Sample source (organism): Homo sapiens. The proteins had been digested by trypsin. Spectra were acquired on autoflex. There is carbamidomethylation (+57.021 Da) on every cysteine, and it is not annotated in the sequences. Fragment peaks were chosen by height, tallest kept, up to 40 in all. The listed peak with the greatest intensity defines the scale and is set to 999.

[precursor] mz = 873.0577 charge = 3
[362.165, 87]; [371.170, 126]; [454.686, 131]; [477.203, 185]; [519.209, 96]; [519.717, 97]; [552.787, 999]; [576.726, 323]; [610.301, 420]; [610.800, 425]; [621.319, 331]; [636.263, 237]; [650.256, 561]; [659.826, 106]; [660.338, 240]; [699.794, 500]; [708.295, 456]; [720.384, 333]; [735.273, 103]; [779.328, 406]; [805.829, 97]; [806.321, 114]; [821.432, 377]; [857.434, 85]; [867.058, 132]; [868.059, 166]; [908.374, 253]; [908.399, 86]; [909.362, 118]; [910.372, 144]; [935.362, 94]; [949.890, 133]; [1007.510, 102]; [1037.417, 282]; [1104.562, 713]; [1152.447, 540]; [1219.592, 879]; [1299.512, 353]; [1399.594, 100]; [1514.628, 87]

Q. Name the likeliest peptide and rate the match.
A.
1. HGPDATEAEEDFVDPWTVQTSSAK (confidence 99%)

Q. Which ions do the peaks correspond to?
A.
* 621.319 = y6
* 720.384 = y7
* 821.432 = y8
* 1007.510 = y9
* 1104.562 = y10
* 552.787 = y10^2
* 1219.592 = y11
* 610.301 = y11^2
* 659.826 = y12^2
* 708.295 = b7
* 779.328 = b8
* 908.374 = b9
* 454.686 = b9^2
* 1037.417 = b10
* 519.209 = b10^2
* 1152.447 = b11
* 576.726 = b11^2
* 1299.512 = b12
* 650.256 = b12^2
* 699.794 = b13^2
* 805.829 = b15^2
* 867.058 = precursor-18^3
* 610.800 = y11^2 iso1

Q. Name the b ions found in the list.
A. b7, b8, b9, b10, b11, b12, b13 and b15.

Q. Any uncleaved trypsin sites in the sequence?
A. Missed sites: 0.

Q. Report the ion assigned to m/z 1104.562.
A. m/z 1104.562 = y10; the last 10 residues (PWTVQTSSAK), charge 1+.

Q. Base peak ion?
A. m/z: 552.787 | Ion: y10^2 | Description: the last 10 residues (PWTVQTSSAK), charge 2+